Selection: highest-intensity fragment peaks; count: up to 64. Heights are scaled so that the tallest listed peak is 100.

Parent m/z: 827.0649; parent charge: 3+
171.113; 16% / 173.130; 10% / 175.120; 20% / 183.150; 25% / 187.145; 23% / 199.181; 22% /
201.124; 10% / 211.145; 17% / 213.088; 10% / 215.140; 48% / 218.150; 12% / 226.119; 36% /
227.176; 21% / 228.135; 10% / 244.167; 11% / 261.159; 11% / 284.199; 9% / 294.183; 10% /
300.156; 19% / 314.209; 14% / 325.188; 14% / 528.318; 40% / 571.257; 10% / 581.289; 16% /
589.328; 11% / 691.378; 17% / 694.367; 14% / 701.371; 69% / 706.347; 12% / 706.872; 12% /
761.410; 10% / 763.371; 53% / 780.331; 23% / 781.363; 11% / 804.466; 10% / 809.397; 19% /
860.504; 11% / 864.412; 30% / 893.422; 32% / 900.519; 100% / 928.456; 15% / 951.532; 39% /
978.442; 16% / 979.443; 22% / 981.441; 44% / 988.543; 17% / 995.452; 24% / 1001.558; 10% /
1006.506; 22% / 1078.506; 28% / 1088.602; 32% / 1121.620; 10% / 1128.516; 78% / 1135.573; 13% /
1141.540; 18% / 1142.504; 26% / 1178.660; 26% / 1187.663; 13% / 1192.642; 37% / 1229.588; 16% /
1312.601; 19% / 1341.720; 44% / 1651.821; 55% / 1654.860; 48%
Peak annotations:
y1 175.120
y5 581.289
y6 694.367
y7 809.397
b16^2 893.422
y17^2 928.456
y9 981.441
b20-H2O^2 1078.506
y10 1128.516
b10 1141.540
Rank 1: SYSK[Carbamidomethyl]TTLTSDPIFGDDLGAFMR (confidence 0.25); or [Carbamidomethyl]-SYSKTTLTSDPIFGDDLGAFMR (confidence 0.10); or other (confidence 0.65)
Precursor neutral mass: 2478.173 Da

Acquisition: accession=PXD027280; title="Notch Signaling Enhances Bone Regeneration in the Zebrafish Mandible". Sample origin: Danio rerio. Sample details: material: regenerating mandible tissue. Enzyme: trypsin. Data acquired on Q Exactive HF. Where isotope peaks gave a fragment's charge, it was converted to its singly charged m/z.